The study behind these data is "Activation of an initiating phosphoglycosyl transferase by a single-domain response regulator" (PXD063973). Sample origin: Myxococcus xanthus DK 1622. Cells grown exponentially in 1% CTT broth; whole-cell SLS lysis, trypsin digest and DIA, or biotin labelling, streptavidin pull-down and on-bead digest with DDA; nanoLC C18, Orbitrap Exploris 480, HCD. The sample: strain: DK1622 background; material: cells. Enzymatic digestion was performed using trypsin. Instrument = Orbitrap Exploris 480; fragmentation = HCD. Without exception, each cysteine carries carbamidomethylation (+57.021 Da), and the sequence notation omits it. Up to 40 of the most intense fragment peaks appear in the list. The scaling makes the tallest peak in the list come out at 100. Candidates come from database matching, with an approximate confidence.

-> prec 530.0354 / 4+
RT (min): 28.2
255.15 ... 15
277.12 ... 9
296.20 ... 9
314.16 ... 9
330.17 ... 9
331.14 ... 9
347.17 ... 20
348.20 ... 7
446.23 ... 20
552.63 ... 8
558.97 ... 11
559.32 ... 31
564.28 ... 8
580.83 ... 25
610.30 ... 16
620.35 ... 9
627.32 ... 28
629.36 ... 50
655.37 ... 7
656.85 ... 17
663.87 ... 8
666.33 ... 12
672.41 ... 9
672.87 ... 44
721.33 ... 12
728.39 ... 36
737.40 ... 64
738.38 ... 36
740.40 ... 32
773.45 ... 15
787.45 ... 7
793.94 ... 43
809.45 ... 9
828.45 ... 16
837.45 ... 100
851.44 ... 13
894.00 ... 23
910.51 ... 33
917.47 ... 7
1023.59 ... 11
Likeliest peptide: GAAMLSLESPHIHTLLVGDR
Probability correct: 99%
Runners-up: none close
Precursor mass error: +1.2 ppm
Explained intensity: 68%
Bonds covered: 14 of 19
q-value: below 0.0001
Protein match: Phosphate acyltransferase (plsX, Q1D9B1)
Residues: 28-47
Neutral mass: 2116.112 Da
Order not shown by the fragments: G1-M4, G18-R20
Annotation: 837.45 y15^2, 737.40 y13^2, 629.36 y11^2, 672.87 y12^2, 793.94 y14^2, 728.39 y13-18^2, 910.51 y8, 559.32 y5, 580.83 y10^2, 894.00 y16^2, 347.17 y3, 446.23 y4, 828.45 y15-18^2, 773.45 y7, 1023.59 y9, 331.14 b4, 672.41 y6, 330.17 int(SLE), 620.35 y11-18^2, 663.87 y12-18^2
Probably mixed in: QRVDQLLQYWGGK (3+, m/z 530.95): 610.30 y5, 627.32 b5, 740.40 b6, 851.44 y7